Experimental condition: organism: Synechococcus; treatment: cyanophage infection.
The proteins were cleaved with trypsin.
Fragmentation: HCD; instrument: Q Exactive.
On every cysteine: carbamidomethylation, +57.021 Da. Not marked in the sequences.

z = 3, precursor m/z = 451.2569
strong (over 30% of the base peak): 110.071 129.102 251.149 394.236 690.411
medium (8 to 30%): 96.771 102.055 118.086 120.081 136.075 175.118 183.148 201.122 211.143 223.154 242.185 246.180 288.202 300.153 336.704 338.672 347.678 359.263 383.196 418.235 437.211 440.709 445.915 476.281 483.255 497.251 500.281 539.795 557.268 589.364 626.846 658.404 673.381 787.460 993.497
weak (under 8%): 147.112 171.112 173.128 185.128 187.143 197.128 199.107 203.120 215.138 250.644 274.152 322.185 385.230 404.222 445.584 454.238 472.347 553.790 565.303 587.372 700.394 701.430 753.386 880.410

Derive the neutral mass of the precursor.
Subtract 1.00728 from the m/z and multiply the result by 3: 1350.749 Da.

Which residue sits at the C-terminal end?
The residue is valine (V).

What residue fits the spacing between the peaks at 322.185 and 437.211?
Gap: 115.026 | Match: aspartate (D) | Residue mass: 115.027

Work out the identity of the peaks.
118.086 y1+ | 246.180 y2+ | 359.263 y3+ | 472.347 y4+ | 587.372 y5+ | 658.404 y6+ | 251.149 b2+ | 322.185 b3+ | 437.211 b4+ | 565.303 b5+ | 347.678 b6++ | 383.196 b7++ | 880.410 b8+ | 440.709 b8++ | 993.497 b9+ | 497.251 b9++ | 553.790 b10++ | 274.152 b5-H2O++ | 338.672 b6-H2O++ | 223.154 a2+ | 445.584 prec-NH3+++ | 185.128 int LA | 242.185 int LK | 300.153 int LAD | 102.055 imm E | 110.071 imm H | 445.915 prec-NH3+++ 13C

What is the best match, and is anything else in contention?
HLADKEADILKV, 99%
Probably co-isolated: LPTLTTVR (2+), giving 175.118 y1+ | 211.143 b2+ | 476.281 y4+ | 589.364 y5+ | 690.411 y6+ | 787.460 y7+